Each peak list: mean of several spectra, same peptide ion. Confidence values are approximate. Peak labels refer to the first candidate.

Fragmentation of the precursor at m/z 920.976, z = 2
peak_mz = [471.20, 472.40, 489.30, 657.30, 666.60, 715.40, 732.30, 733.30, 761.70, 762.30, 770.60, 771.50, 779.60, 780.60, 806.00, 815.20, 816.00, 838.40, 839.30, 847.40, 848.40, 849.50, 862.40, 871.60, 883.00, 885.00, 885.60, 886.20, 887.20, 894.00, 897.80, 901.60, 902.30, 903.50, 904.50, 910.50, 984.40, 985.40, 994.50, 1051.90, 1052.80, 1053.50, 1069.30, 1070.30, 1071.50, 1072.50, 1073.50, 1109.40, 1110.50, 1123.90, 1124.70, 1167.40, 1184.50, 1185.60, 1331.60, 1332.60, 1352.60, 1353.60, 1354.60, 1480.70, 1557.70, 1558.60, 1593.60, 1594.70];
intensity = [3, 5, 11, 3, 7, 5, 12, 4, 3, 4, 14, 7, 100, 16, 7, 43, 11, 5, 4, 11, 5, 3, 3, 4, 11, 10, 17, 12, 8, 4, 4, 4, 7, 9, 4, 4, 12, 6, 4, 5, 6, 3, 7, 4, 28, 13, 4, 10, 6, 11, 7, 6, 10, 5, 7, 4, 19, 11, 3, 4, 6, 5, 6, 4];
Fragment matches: 471.20: y4-H2O | 489.30: y4 | 657.30: b6 | 715.40: y6-NH3 | 732.30: y6 | 733.30: y6 iso1 | 779.60: y13²⁺ | 815.20: y14²⁺ | 847.40: y7 | 848.40: y7 iso1 | 984.40: y8 | 985.40: y8 iso1 | 994.50: b9 | 1053.50: y9-H2O | 1071.50: y9 | 1072.50: y9 iso1 | 1109.40: b10 | 1110.50: b10 iso1 | 1184.50: y10 | 1185.60: y10 iso1 | 1331.60: y11 | 1332.60: y11 iso1 | 1352.60: b12 | 1353.60: b12 iso1 | 1480.70: b13 | 1557.70: y13 | 1558.60: y13 iso1 | 1593.60: b14 | 1594.70: b14 iso1
Suggested sequence: VLAPEFLSHDQDQLTK
How sure: near certain
Modified residues: none
Chemical formula: C82H129N21O27
Organism: Rattus norvegicus
Order not shown by the fragments: V1-L2, P4-E5, Q11-D12, T15-K16

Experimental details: The sample was obtained from Rattus norvegicus. Fragmentation | CID. Low-resolution MS/MS; allow 0.5 m/z on fragment masses.